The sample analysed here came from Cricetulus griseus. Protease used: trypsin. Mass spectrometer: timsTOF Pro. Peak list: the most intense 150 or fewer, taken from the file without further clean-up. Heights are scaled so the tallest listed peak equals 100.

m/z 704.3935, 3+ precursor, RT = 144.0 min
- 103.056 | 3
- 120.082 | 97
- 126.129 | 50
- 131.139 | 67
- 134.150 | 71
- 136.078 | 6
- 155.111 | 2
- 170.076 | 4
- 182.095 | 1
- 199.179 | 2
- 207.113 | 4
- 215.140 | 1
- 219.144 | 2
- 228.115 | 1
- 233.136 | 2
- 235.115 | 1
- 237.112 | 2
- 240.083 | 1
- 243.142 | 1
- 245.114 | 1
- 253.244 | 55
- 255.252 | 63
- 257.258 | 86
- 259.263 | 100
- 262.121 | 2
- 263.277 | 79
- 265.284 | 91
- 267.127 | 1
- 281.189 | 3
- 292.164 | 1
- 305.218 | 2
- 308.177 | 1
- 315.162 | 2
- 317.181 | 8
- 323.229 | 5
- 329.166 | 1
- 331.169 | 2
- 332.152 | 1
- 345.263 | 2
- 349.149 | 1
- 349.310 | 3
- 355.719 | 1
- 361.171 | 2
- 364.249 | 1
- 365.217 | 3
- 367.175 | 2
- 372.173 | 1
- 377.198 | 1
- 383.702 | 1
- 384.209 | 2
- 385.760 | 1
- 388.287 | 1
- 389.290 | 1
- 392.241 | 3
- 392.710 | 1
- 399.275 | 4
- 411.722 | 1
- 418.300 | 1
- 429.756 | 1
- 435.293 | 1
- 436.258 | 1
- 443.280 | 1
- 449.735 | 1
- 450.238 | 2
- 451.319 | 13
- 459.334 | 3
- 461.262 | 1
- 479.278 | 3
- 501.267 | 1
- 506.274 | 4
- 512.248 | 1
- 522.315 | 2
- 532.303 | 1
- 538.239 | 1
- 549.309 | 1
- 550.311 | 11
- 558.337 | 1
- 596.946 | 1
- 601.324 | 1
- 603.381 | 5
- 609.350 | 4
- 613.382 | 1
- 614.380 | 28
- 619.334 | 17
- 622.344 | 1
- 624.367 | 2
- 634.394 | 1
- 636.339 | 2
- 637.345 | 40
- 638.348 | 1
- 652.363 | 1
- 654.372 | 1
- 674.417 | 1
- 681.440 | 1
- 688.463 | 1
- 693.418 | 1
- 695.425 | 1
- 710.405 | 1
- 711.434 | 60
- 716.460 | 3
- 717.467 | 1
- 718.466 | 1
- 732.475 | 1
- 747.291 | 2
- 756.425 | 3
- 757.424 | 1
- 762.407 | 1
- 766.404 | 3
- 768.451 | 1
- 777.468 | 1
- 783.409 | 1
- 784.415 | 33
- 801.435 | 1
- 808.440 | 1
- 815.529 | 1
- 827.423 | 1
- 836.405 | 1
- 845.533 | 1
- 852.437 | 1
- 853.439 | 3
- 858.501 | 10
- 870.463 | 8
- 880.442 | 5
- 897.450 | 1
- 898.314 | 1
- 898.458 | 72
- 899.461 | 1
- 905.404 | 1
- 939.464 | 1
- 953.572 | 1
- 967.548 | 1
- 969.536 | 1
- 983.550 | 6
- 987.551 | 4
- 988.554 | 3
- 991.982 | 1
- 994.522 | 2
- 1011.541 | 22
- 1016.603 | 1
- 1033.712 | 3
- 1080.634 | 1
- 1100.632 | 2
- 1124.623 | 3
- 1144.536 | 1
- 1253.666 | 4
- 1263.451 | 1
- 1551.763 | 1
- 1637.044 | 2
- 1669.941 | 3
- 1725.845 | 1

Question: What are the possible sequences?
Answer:
- (tmtpro)-SSASFNIIEFPYK(tmtpro), probability 0.99

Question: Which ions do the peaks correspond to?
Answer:
y1	451.319
y2	614.380
y3	711.434
y4	858.501
y4 2+	429.756
y5	987.551
y6	1100.632
b1	392.241
b2	479.278
b3	550.311
b4	637.345
b5	784.415
b6	898.458
b7	1011.541
b8	1124.623
b9	1253.666
y5-H2O	969.536
y11-NH3 2+	808.440
b2-H2O	461.262
b3-H2O	532.303
b4-H2O	619.334
b5-H2O	766.404
b6-H2O	880.442
b7-NH3	994.522
a1	364.249
a3	522.315
a4	609.350
a6	870.463
a7	983.550
internal SFN	349.149
immonium F	120.082
immonium Y	136.078
reporter ion	126.129
reporter ion	131.139
reporter ion	134.150
b4 isotope	638.348
b6 isotope	899.461
y5 isotope	988.554

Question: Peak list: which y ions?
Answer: y1, y2, y3, y4, y5 and y6.

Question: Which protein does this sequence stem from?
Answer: Integrin alpha-V (Itgav, A0A9J7JSN3), residues 947 to 959; it is shared, with other genes numbering 2.

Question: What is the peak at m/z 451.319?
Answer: Ion y1 is the peak at m/z 451.319: the last residue (K), charge 1+.